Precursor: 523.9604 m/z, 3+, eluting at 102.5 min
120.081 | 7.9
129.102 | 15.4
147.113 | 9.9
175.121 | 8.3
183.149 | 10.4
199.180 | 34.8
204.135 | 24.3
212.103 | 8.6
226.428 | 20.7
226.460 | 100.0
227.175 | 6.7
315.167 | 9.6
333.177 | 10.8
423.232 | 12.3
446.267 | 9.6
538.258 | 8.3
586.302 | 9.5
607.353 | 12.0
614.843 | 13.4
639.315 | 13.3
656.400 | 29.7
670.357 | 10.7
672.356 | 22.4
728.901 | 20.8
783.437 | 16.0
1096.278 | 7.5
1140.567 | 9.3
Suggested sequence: IIDGRDLMPLLEGK
Confidence: 99%
Modified residues: none
Matched intensity: 51%
Bonds covered: 10 of 13
Source protein: Steryl-sulfatase (STS, P08842)
Location: 420-433
Taxon: Homo sapiens
Peak assignments:
120.081 | 7.9 unassigned
129.102 | 15.4 y1-H2O
147.113 | 9.9 y1
175.121 | 8.3 unassigned
183.149 | 10.4 unassigned
199.180 | 34.8 a2
204.135 | 24.3 y2
212.103 | 8.6 unassigned
226.428 | 20.7 unassigned
226.460 | 100.0 unassigned
227.175 | 6.7 b2
315.167 | 9.6 y3-H2O
333.177 | 10.8 y3
423.232 | 12.3 unassigned
446.267 | 9.6 y4
538.258 | 8.3 unassigned
586.302 | 9.5 unassigned
607.353 | 12.0 unassigned
614.843 | 13.4 y11²⁺
639.315 | 13.3 unassigned
656.400 | 29.7 y6
670.357 | 10.7 b6
672.356 | 22.4 y12²⁺
728.901 | 20.8 y13²⁺
783.437 | 16.0 b7
1096.278 | 7.5 unassigned
1140.567 | 9.3 unassigned

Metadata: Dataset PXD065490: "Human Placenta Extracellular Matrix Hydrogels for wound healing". Sample origin: Homo sapiens. Experimental condition: material: decellularized placental extracellular matrix. Digest: trypsin. Recorded on Orbitrap Exploris 480.